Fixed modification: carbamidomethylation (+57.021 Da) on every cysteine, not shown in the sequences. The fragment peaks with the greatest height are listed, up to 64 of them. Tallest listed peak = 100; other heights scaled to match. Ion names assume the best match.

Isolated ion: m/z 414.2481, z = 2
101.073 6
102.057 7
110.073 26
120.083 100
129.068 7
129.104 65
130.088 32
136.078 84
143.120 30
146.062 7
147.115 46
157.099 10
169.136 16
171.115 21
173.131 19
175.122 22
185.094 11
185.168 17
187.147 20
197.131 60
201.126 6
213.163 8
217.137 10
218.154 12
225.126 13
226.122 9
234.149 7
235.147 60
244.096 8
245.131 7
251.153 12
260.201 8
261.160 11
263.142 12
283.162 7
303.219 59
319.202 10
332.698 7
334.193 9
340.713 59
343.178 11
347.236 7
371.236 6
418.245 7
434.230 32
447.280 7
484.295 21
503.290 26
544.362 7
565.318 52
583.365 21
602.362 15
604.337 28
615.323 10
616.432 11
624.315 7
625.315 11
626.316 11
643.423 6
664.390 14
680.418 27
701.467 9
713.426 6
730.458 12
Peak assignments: H immonium at 110.073 | F immonium at 120.083 | y1-H2O at 129.104 | y1-NH3 at 130.088 | y1 at 147.115 | a2 at 217.137 | y2 at 234.149 | b2 at 245.131 | int(PVH) at 334.193 | y6²⁺ at 340.713 | y3 at 347.236 | int(PVHL) at 447.280 | y4 at 484.295 | y5 at 583.365 | y6 at 680.418
Likeliest peptide: FPVHLSK (fairly confident, 95%)
PTMs: none
Bonds covered: 6 of 6
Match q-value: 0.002
Observed mass: 826.482 Da

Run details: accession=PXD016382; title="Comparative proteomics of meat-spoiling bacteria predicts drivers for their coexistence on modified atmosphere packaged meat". Recorded for this sample: material: bacterial cells; medium: meat simulation medium; time: exponential growth phase. The peptides result from digestion with trypsin. For these measurements the instrument was Q Exactive HF-X and fragmentation was done by HCD.